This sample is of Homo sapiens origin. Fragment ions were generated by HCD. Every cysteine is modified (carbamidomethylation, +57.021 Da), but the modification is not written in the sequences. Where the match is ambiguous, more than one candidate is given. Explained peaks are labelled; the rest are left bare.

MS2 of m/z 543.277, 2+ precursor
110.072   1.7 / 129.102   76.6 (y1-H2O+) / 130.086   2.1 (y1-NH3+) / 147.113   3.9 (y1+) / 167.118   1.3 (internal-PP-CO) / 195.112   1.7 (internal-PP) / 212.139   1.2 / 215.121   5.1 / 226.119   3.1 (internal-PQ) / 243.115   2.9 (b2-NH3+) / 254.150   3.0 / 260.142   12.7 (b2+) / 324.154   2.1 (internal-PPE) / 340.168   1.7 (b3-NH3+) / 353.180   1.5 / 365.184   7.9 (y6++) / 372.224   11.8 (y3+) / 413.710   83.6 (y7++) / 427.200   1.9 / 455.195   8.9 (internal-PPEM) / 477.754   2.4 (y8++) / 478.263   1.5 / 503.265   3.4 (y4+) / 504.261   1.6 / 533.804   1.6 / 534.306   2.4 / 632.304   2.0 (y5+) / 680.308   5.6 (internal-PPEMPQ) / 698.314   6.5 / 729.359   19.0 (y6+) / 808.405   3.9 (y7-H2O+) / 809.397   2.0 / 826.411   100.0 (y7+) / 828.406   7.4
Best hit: MKPPEMPQK [0.99]
PTMs: none; Formula: C47H80N12O13S2; Calculated mass: 1084.5409 Da; Share of listed intensity explained: 91%; Bonds covered: 7 of 8; Taxon: Homo sapiens; Neutral mass: 1084.539 Da; Residues the ladder does not order: P7-Q8